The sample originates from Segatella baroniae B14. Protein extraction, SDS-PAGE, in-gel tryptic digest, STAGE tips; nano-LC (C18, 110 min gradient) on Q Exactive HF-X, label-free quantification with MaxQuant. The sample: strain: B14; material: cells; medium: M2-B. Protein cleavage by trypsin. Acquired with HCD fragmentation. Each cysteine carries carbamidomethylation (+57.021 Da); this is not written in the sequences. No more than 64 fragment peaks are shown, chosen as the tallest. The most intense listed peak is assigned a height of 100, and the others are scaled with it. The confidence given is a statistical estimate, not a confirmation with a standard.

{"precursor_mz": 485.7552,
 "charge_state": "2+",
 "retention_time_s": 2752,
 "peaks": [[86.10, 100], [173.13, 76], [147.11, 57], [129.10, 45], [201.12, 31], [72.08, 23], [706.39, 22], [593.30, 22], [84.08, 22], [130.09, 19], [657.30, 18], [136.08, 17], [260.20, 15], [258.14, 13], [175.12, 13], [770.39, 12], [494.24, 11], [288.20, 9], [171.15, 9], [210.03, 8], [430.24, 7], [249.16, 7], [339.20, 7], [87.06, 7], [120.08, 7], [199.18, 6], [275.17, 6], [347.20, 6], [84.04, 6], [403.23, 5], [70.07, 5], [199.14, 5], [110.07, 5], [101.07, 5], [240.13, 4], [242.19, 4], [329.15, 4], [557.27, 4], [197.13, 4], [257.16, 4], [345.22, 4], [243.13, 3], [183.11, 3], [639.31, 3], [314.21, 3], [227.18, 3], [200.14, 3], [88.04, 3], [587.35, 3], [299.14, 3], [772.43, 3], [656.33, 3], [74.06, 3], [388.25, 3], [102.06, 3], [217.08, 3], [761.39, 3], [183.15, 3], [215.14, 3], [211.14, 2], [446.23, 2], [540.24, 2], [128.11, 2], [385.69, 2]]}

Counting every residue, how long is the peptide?
A total of 8 residues.

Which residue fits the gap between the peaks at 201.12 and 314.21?
The two peaks differ by 113.09; this matches leucine or isoleucine (L/I), residue mass 113.08.

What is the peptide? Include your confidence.
1. SLLYM[Oxidation]TAR - near certain, 99%

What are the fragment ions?
74.06 -> immonium T, 86.10 -> immonium L/I, 136.08 -> immonium Y, 173.13 -> a2, 175.12 -> y1, 183.11 -> b2-H2O, 199.18 -> int(LL-CO), 201.12 -> b2, 227.18 -> int(LL), 314.21 -> b3, 329.15 -> y5^2+, 347.20 -> y3, 385.69 -> y6^2+, 430.24 -> y4-CH4SO, 494.24 -> y4, 593.30 -> y5-CH4SO, 657.30 -> y5, 706.39 -> y6-CH4SO, 770.39 -> y6

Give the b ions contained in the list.
b2 and b3.